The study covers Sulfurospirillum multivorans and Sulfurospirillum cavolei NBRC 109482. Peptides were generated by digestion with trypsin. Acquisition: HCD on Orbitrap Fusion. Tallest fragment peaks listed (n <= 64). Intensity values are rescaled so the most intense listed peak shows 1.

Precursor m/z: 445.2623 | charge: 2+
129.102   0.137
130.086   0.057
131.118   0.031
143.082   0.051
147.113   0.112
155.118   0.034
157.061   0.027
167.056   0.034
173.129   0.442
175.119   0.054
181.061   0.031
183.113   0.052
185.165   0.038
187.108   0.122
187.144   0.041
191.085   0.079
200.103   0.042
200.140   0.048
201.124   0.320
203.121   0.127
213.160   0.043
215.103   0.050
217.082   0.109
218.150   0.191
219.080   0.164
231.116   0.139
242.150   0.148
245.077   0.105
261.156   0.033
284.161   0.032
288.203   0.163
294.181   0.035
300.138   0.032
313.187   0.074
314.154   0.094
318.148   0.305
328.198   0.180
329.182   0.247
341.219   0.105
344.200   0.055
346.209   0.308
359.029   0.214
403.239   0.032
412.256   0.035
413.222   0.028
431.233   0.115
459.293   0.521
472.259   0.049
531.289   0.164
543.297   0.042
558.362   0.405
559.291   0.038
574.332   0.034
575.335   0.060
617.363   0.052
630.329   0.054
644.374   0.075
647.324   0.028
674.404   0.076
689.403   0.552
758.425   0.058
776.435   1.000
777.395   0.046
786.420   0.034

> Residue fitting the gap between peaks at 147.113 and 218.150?
With a residue mass of 71.037, alanine (A) matches the gap of 71.037.

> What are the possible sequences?
ISMVIQAK
Confidence: firm

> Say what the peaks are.
776.44 = y7, 689.40 = y6, 459.29 = y4, 173.13 = a2, 558.36 = y5, 201.12 = b2, 346.21 = y3, 318.15 = internal SMV, 329.18 = y3-NH3, 218.15 = y2, 328.20 = y3-H2O, 219.08 = internal SM, 242.15 = internal IQ, 231.12 = internal MV, 129.10 = y1-H2O, 203.12 = internal MV-CO, 431.23 = b4, 147.11 = y1, 341.22 = internal VIQ, 314.15 = b3-H2O, 191.09 = internal SM-CO, 313.19 = internal IQA, 758.43 = y7-H2O, 130.09 = y1-NH3, 344.20 = internal MVI, 183.11 = b2-H2O, 472.26 = internal MVIQ, 200.14 = y2-H2O, 213.16 = internal VI, 200.10 = internal QA, 185.17 = internal VI-CO, 412.26 = internal VIQA, 300.14 = internal SMV-H2O, 403.24 = a4, 413.22 = b4-H2O

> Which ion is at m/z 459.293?
It is y4 at m/z 459.293: the last 4 residues (IQAK), charge 1+.

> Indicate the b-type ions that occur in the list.
b2 and b4.